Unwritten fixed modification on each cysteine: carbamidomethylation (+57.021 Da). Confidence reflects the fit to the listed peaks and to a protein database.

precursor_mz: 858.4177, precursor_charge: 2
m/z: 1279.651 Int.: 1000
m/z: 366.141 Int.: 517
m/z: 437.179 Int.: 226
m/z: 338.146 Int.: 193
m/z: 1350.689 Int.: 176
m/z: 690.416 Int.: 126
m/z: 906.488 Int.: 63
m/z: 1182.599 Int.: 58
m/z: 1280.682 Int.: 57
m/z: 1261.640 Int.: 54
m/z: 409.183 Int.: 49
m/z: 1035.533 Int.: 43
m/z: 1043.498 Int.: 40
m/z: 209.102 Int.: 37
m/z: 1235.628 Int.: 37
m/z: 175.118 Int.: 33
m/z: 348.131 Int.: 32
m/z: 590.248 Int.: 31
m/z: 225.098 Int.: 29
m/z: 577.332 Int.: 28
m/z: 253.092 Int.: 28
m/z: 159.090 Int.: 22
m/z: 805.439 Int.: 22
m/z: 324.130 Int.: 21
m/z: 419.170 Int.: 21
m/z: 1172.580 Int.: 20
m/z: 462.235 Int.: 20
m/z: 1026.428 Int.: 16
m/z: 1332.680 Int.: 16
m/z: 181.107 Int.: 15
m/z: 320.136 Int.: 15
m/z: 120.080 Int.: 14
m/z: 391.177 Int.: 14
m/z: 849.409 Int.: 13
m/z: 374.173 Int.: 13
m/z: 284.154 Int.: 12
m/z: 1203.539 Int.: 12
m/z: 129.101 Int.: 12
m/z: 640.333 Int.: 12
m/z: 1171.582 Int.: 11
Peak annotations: {"175.118": "y(1)+ +R", "577.332": "y(5)+", "690.416": "y(6)+ +I", "805.439": "y(7)+ +D", "906.488": "y(8)+ +T", "1035.533": "y(9)+ +E", "1182.599": "y(10)+ +F", "1279.651": "y(11)+ +P", "640.333": "y(11)++", "1350.689": "y(12)+ +A", "1026.428": "b(9)+", "1261.640": "y(11)-H2O+", "1332.680": "y(12)-H2O+", "849.409": "precursor-H2O++", "181.107": "int HA-CO", "209.102": "int HA", "374.173": "int PFE", "590.248": "int PFETD", "120.080": "F immonium"}
Candidate sequences:
1. [Carbamyl]-ANHAPFETDISTLTR (80%)
2. other (20%)

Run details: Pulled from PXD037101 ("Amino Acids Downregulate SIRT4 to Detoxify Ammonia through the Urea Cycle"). This one is from Mus musculus. Digest: trypsin. Data were collected with HCD fragmentation on Orbitrap Fusion Lumos.